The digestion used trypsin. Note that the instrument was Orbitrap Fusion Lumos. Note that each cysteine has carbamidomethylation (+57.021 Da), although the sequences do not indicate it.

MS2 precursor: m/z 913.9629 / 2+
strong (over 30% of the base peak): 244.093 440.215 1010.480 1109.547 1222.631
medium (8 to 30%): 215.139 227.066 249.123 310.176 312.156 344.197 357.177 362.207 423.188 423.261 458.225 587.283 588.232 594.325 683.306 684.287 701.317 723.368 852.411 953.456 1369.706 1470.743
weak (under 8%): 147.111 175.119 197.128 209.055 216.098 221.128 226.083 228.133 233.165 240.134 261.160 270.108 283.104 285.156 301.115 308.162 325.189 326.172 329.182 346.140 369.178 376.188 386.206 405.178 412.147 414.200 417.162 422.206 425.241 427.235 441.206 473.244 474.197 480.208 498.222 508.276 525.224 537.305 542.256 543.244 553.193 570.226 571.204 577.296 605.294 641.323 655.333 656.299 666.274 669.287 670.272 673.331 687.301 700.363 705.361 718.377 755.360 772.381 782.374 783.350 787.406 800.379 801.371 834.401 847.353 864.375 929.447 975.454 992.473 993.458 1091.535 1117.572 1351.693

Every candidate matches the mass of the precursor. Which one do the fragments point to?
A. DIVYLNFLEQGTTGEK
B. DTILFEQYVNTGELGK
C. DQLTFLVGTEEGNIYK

Final answer: C, DQLTFLVGTEEGNIYK. Matched b and y ions: 3 for A, 4 for B and 18 for C.

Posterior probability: 0.99
Annotation:
- 147.111: y1
- 197.128: int LT-H2O
- 215.139: int LT
- 216.098: a2
- 221.128: int TF-CO
- 226.083: b2-H2O
- 227.066: b2-NH3
- 228.133: int NI
- 233.165: int FL-CO
- 244.093: b2
- 249.123: int TF
- 261.160: int FL
- 283.104: int EGN-H2O
- 285.156: int GNI
- 301.115: int EGN
- 310.176: y2
- 329.182: a3
- 344.197: int LTF-H2O
- 357.177: b3
- 362.207: int LTF
- 414.200: int EGNI
- 417.162: int GTEE
- 423.261: y3
- 440.215: b4-H2O
- 458.225: b4
- 537.305: y4
- 577.296: y5-NH3
- 587.283: b5-H2O
- 594.325: y5
- 605.294: b5
- 700.363: b6-H2O
- 705.361: y6-H2O
- 718.377: b6
- 723.368: y6
- 834.401: y7-H2O
- 852.411: y7
- 953.456: y8
- 992.473: y9-H2O
- 993.458: y9-NH3
- 1010.480: y9
- 1091.535: y10-H2O
- 1109.547: y10
- 1222.631: y11
- 1351.693: y12-H2O
- 1369.706: y12
- 1470.743: y13